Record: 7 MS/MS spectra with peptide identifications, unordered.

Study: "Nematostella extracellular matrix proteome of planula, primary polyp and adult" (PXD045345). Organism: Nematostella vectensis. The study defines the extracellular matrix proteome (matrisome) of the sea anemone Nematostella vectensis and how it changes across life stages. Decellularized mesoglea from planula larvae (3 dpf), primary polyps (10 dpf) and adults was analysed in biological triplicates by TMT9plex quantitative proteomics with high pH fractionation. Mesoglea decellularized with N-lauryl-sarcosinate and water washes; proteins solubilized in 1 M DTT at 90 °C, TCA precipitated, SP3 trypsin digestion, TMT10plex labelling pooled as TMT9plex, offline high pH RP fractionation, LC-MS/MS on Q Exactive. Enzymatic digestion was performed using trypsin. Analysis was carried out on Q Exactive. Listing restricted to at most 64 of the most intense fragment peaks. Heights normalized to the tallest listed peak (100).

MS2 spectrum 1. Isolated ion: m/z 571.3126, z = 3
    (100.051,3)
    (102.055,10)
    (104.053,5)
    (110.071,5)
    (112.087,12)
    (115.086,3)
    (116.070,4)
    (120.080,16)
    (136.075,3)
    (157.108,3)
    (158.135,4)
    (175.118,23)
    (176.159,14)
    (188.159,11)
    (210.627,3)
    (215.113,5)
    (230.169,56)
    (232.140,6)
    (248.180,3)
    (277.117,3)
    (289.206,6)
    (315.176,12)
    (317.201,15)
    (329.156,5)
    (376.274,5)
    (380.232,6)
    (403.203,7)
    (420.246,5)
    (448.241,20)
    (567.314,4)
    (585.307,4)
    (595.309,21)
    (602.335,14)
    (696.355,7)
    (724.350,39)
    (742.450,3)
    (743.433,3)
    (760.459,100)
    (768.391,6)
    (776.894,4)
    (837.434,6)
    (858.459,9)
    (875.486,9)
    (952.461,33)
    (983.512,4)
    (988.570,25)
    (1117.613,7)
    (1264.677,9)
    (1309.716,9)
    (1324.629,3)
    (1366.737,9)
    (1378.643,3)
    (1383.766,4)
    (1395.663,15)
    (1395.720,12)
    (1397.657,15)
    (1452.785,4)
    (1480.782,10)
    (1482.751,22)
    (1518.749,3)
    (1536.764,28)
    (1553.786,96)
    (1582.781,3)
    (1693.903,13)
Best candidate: [TMT6plex]-SMFEIDK[TMT6plex]GNGR
Match probability: 0.99
Other candidates: -
Elemental formula: C68[13C]8H124N18[15N]2O22S
Explained intensity: 62%
Protein: VWFA domain-containing protein (NEMVEDRAFT_v1g207953, A7S7E3)
Position in protein: 3782-3792
Fragment matches: 760.459 = y5; 230.169 = intact tag; 724.350 = b4; 952.461 = b6; 988.570 = y7; 175.118 = y1; 595.309 = b3; 448.241 = b2; 120.080 = Imm-F; 317.201 = b1; 1395.720 = y10; 112.087 = Imm-R-NH3; 1480.782 = b9; 102.055 = Imm-E; 1264.677 = y9; 875.486 = y6; 858.459 = y6-NH3; 1309.716 = b7; 1366.737 = b8; 403.203 = y4; 696.355 = a4; 1117.613 = y8; 232.140 = y2; 837.434 = b5; 289.206 = a1; 420.246 = a2; 104.053 = Imm-M; 329.156 = y3-NH3; 215.113 = y2-NH3; 567.314 = a3; 1452.785 = a9; 743.433 = y5-NH3; 277.117 = int. FE; 157.108 = y1-H2O

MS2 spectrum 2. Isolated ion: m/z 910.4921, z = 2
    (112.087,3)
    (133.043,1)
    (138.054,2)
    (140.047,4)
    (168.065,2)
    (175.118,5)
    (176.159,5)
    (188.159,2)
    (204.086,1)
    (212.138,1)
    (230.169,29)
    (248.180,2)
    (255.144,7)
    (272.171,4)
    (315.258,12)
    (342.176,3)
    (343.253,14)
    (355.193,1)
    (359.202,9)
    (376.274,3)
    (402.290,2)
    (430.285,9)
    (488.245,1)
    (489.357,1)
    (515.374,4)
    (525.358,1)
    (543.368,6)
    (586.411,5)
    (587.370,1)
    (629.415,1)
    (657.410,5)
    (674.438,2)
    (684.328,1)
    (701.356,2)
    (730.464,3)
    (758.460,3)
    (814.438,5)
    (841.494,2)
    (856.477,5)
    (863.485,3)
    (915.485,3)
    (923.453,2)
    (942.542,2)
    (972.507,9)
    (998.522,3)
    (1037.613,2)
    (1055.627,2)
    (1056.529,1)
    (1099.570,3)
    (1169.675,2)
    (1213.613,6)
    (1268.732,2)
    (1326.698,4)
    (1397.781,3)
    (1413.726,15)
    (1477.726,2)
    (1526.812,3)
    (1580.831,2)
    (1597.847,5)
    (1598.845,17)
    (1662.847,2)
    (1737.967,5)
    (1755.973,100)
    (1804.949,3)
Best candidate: [TMT6plex]-ISLNTM[Oxidation]TLNVESPR
Match probability: 0.99
Other candidates: -
Elemental formula: C74[13C]4H135N20[15N]O26S
Explained intensity: 48%
Protein: Band 7 domain-containing protein (NEMVEDRAFT_v1g160746, A7RMZ4)
Position in protein: 43-56
Fragment matches: 230.169 = intact tag; 1413.726 = y13-CH4SO; 343.253 = b1; 315.258 = a1; 359.202 = y3; 430.285 = b2; 255.144 = y2-NH3; 1213.613 = y11-CH4SO; 543.368 = b3; 657.410 = b4; 814.438 = y7; 175.118 = y1; 272.171 = y2; 515.374 = a3; 1326.698 = y12-CH4SO; 1099.570 = y10-CH4SO; 758.460 = b5; 730.464 = a5; 998.522 = y9-CH4SO; 915.485 = y8; 1397.781 = b11-CH4SO; 342.176 = y3-NH3; 112.087 = Imm-R-NH3; 1169.675 = b9-CH4SO; 942.542 = b7-CH4SO; 841.494 = b6-CH4SO; 701.356 = y6; 1477.726 = y13; 1268.732 = b10-CH4SO; 1055.627 = b8-CH4SO; 402.290 = a2; 488.245 = y4; 629.415 = a4; 525.358 = b3-H2O; 684.328 = y6-NH3

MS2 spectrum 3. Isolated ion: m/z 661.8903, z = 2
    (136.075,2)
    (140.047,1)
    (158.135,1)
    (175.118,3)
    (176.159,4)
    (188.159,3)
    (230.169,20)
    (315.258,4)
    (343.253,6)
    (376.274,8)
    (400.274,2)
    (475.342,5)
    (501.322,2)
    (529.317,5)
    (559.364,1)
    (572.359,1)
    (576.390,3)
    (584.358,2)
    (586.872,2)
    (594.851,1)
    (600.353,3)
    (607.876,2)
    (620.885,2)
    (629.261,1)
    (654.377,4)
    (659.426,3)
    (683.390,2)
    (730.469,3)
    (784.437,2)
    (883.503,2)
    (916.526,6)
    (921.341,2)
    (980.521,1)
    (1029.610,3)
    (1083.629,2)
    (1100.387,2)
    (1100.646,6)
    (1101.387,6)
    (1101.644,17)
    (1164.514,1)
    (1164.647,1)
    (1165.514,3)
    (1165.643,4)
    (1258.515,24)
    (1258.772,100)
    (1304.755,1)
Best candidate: [TMT6plex]-LGEAM[Oxidation]TVK[TMT6plex]
Match probability: 0.90
Other candidates: -
Elemental formula: C52[13C]8H105N11[15N]2O17S
Explained intensity: 27%
Protein: PCI domain-containing protein (NEMVEDRAFT_v1g20376, A7S347)
Position in protein: 311-318
Fragment matches: 230.169 = intact tag; 376.274 = y1; 343.253 = b1; 916.526 = y7-CH4SO; 475.342 = y2; 529.317 = b3; 315.258 = a1; 659.426 = y4-CH4SO; 600.353 = b4; 576.390 = y3; 501.322 = a3; 784.437 = b6-CH4SO; 883.503 = b7-CH4SO; 400.274 = b2; 683.390 = b5-CH4SO; 559.364 = y3-NH3; 572.359 = a4; 980.521 = y7

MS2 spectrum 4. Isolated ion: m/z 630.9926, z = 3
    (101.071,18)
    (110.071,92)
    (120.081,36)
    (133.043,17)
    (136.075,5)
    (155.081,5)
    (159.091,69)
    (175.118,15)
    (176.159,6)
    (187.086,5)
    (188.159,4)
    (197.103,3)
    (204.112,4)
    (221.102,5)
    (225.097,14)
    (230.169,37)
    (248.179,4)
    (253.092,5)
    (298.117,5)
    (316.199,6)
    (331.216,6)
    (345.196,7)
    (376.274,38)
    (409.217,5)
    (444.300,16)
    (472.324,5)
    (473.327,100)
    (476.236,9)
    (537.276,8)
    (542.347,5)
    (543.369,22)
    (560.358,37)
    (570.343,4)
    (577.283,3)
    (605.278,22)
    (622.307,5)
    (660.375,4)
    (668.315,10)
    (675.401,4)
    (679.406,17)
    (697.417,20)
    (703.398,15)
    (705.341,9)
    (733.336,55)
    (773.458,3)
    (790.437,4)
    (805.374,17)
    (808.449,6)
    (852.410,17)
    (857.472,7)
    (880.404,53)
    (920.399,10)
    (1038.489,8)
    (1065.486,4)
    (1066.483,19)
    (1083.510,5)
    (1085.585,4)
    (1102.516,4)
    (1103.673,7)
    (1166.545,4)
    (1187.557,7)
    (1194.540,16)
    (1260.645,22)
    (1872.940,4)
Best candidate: [TMT6plex]-DMEQFWQHSPK[TMT6plex]
Match probability: 0.99
Other candidates: -
Elemental formula: C80[13C]8H129N19[15N]2O23S
Explained intensity: 71%
Protein: ENTH domain-containing protein (NEMVEDRAFT_v1g172080, A7SM92)
Position in protein: 110-120
Fragment matches: 473.327 = y2; 110.071 = Imm-H; 159.091 = Imm-W; 733.336 = b4; 880.404 = b5; 376.274 = y1; 560.358 = y3; 230.169 = intact tag; 120.081 = Imm-F; 605.278 = b3; 697.417 = y4; 1066.483 = b6; 101.071 = Imm-Q; 852.410 = a5; 679.406 = y4-H2O; 1194.540 = b7; 225.097 = int. HS; 705.341 = a4; 476.236 = b2; 1038.489 = a6; 345.196 = b1; 808.449 = y5-NH3; 542.347 = y3-H2O; 1166.545 = a7; 197.103 = int. HS-CO; 577.283 = a3

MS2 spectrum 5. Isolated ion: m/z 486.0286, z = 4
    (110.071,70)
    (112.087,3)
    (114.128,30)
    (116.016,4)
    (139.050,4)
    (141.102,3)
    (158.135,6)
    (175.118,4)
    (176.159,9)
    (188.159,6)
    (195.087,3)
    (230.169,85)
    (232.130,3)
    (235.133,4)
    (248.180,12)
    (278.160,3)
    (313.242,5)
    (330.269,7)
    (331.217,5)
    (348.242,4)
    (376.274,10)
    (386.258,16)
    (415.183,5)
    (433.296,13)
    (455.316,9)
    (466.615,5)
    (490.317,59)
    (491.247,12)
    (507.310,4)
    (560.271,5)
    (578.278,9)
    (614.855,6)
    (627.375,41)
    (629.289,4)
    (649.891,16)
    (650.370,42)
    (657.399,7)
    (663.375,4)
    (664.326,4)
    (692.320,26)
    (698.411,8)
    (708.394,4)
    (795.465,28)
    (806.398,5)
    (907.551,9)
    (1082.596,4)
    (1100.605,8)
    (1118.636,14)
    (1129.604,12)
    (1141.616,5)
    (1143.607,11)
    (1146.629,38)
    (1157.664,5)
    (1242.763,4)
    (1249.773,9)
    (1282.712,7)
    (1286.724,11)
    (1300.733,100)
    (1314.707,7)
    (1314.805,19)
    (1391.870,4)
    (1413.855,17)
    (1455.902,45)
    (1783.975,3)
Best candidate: [TMT6plex]-TC[Carbamidomethyl]SNPK[TMT6plex]PAHGGK[TMT6plex]
Match probability: 0.99
Other candidates: -
Elemental formula: C75[13C]12H144N21[15N]3O23S
Explained intensity: 49%
Protein: Uncharacterized protein (NEMVEDRAFT_v1g121678, A7SKI9)
Position in protein: 27-38
Fragment matches: 230.169 = intact tag; 110.071 = Imm-H; 490.317 = y3; 627.375 = y4; 1146.629 = b6; 795.465 = y6; 692.320 = b4; 1118.636 = a6; 433.296 = y2; 1129.604 = b6-NH3; 491.247 = b2; 1286.724 = a8; 376.274 = y1; 578.278 = b3; 1249.773 = y8; 698.411 = y5; 1314.707 = b8; 331.217 = b1; 560.271 = b3-H2O; 664.326 = a4

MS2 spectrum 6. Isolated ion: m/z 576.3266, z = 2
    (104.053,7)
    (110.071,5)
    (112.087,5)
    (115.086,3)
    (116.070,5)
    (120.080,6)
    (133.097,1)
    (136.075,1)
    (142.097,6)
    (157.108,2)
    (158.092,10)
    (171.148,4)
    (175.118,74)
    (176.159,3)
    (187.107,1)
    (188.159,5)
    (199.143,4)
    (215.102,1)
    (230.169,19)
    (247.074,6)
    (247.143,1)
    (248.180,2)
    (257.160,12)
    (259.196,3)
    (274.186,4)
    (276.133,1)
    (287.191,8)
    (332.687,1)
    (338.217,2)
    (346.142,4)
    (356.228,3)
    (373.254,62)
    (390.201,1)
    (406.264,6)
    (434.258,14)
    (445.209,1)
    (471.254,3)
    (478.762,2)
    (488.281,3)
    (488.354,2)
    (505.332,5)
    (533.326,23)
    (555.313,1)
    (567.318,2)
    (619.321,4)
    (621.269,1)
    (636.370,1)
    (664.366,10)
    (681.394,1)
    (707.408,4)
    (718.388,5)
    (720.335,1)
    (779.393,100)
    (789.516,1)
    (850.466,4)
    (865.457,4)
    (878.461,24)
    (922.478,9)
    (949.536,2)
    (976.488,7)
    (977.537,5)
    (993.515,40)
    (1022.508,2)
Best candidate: [TMT6plex]-GFVMDVVR
Match probability: 0.99
Other candidates: -
Elemental formula: C49[13C]4H87N12[15N]O13S
Explained intensity: 81%
Fragment matches: 779.393 = b5; 175.118 = y1; 373.254 = y3; 878.461 = b6; 533.326 = b3; 230.169 = intact tag; 434.258 = b2; 257.160 = y2-NH3; 158.092 = y1-NH3; 664.366 = b4; 287.191 = b1; 104.053 = Imm-M; 406.264 = a2; 120.080 = Imm-F; 247.074 = int. MD; 505.332 = a3; 718.388 = y6; 112.087 = Imm-R-NH3; 977.537 = b7; 171.148 = int. VV-CO; 346.142 = int. VMD; 865.457 = y7; 199.143 = int. VV; 274.186 = y2; 619.321 = y5; 850.466 = a6; 356.228 = y3-NH3; 259.196 = a1; 488.281 = y4; 471.254 = y4-NH3; 157.108 = y1-H2O; 567.318 = precursor-H2O++; 949.536 = a7; 215.102 = int. DV; 187.107 = int. DV-CO; 247.143 = int. FV; 636.370 = a4; 445.209 = int. VMDV

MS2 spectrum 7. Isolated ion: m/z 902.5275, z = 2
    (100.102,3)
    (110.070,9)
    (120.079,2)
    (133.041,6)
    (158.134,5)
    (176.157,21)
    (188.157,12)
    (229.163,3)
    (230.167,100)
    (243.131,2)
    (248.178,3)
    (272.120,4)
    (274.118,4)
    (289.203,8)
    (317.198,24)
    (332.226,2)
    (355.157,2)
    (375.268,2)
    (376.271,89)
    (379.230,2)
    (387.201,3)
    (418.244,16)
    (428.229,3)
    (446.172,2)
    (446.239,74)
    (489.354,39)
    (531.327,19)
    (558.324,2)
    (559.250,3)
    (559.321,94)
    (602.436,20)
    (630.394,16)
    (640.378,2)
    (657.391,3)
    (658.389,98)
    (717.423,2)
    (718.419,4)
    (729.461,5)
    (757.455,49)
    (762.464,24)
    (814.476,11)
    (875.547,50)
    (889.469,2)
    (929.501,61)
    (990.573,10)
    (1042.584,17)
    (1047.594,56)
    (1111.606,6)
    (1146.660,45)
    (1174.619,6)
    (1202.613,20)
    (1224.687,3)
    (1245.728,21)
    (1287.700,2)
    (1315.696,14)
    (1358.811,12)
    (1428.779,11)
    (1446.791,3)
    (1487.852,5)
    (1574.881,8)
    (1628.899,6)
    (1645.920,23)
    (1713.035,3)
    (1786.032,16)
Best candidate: [TMT6plex]-SELVVGDLC[Carbamidomethyl]LLK[TMT6plex]
Match probability: 0.99
Other candidates: -
Elemental formula: C75[13C]8H144N16[15N]2O23S
Explained intensity: 87%
Protein: Calcium-transporting ATPase (NEMVEDRAFT_v1g166010, A7S3H9)
Position in protein: 184-195
Fragment matches: 230.167 = intact tag; 658.389 = b4; 559.321 = b3; 376.271 = y1; 446.239 = b2; 929.501 = b7; 1047.594 = y7; 875.547 = y5; 757.455 = b5; 1146.660 = y8; 489.354 = y2; 762.464 = y4; 317.198 = b1; 1245.728 = y9; 1202.613 = b9; 602.436 = y3; 531.327 = a3; 1042.584 = b8; 418.244 = a2; 630.394 = a4; 1315.696 = b10; 1358.811 = y10; 814.476 = b6; 1428.779 = b11; 990.573 = y6; 289.203 = a1; 133.041 = Imm-C(cam); 1174.619 = a9; 1487.852 = y11; 729.461 = a5; 272.120 = int. VGD; 274.118 = int. LC[Carbamidomethyl]; 428.229 = b2-H2O; 387.201 = int. LC[Carbamidomethyl]L; 1287.700 = a10; 640.378 = b4-H2O; 243.131 = int. EL